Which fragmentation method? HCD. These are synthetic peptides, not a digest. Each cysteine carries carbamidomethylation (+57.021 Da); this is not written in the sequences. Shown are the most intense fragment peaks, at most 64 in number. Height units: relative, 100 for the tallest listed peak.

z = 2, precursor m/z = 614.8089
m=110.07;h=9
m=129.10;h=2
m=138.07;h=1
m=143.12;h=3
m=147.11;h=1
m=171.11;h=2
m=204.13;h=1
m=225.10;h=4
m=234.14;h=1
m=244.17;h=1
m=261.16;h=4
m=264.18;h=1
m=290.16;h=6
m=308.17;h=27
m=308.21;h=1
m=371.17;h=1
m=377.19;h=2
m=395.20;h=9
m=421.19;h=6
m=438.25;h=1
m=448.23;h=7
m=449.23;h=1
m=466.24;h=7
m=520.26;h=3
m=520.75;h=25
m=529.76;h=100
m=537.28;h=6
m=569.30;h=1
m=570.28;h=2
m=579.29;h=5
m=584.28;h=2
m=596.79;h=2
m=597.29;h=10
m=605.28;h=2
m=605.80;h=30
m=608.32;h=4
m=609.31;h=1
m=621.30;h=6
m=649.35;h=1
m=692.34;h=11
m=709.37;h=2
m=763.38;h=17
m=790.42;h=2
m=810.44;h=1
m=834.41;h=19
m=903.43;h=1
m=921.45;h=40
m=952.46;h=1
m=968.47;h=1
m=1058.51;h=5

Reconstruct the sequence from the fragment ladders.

A neutral mass of 1227.603 Da follows from the precursor at m/z 614.8089 with charge 2+.

y series, read from the C-terminus, starting from water plus a proton (19.018):
y1 147.11: +128.09 = K
y2 204.13: +57.02 = G
y3 261.16: +57.03 = G
y4 421.19: +160.03 = C(+57.02)
y5 520.26: +99.07 = V
y6 621.30: +101.04 = T
y7 692.34: +71.04 = A
y8 763.38: +71.04 = A
y9 834.41: +71.03 = A
y10 921.45: +87.04 = S
y11 1058.51: +137.06 = H
The last y ion falls 170.10 short of MH+, which corresponds to perhaps A + V, or G + L/I (order unknown)

Reading from the N-terminal end, the b series starts at a proton (1.007):
b2 171.11: +170.10 = perhaps A + V, or G + L/I (order unknown)
b3 308.17: +137.06 = H
b4 395.20: +87.03 = S
b5 466.24: +71.04 = A
b6 537.28: +71.04 = A
b7 608.32: +71.04 = A
b8 709.37: +101.05 = T
b10 968.47: +259.10 = perhaps C(+57.02) + V, or M + Q (order unknown)
From the final b ion to the whole peptide (MH+ minus water): 242.13 = perhaps E + L/I, or K + N (order unknown)

Result: (170.10 Da)HSAAATVCGGK, incomplete where a mass is shown.

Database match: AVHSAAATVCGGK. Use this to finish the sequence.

Gap 170.10 -> AV (170.106)
Total: 1227.603 Da calculated, 1227.603 Da from the precursor.

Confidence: very strong, 99%
Identified fragments: {"imm. H": 110.07, "y1-H2O+": 129.10, "a2+": 143.12, "y1+": 147.11, "b2+": 171.11, "y2+": 204.13, "internal HS": 225.10, "y3+": 261.16, "b3-H2O+": 290.16, "b3+": 308.17, "b4-H2O+": 377.19, "b4+": 395.20, "y4+": 421.19, "b5-H2O+": 448.23, "b5+": 466.24, "y5+": 520.26, "y11-H2O++": 520.75, "y11++": 529.76, "b6+": 537.28, "y12-H2O++": 570.28, "y12++": 579.29, "p-H2O++": 605.80, "b7+": 608.32, "y6+": 621.30, "y7+": 692.34, "b8+": 709.37, "y8+": 763.38, "b9-H2O+": 790.42, "y9+": 834.41, "y10+": 921.45, "b10+": 968.47, "y11+": 1058.51}